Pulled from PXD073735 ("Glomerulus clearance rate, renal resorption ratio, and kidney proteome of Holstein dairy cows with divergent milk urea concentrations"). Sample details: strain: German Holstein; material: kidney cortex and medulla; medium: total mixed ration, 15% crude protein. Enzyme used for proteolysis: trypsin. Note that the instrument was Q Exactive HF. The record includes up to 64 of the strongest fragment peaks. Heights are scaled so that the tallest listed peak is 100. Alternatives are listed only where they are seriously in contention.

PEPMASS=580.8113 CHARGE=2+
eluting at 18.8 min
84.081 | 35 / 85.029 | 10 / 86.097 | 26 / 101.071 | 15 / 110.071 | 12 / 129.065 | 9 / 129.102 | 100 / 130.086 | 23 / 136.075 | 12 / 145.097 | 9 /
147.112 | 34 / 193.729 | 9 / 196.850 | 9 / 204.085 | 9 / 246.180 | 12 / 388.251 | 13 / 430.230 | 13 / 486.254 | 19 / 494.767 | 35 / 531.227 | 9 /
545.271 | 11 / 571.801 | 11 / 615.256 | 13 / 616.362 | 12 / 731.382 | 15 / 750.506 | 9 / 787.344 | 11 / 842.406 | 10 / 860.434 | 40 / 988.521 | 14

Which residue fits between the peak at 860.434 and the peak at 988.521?
Here the gap is 128.087, a match for lysine (K) with its residue mass of 128.095.

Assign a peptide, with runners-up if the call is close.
{"ATKEDIDAAVK": "99%"}

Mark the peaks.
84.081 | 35 immonium K-17 / 85.029 | 10 none / 86.097 | 26 immonium L/I / 101.071 | 15 none / 110.071 | 12 none / 129.065 | 9 none / 129.102 | 100 y_1-18 / 130.086 | 23 y_1-17 / 136.075 | 12 none / 145.097 | 9 a_2 /
147.112 | 34 y_1 / 193.729 | 9 none / 196.850 | 9 none / 204.085 | 9 none / 246.180 | 12 y_2 / 388.251 | 13 y_4 / 430.230 | 13 b_4 / 486.254 | 19 y_5-17 / 494.767 | 35 y_9^2 / 531.227 | 9 none /
545.271 | 11 none / 571.801 | 11 p-18^2 / 615.256 | 13 none / 616.362 | 12 y_6 / 731.382 | 15 y_7 / 750.506 | 9 none / 787.344 | 11 none / 842.406 | 10 y_8-18 / 860.434 | 40 y_8 / 988.521 | 14 y_9

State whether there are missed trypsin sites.
1, located after K3.

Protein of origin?
Bifunctional glutamate/proline--tRNA ligase (EPRS1, A0AAA9TMZ2), residues 778 to 788.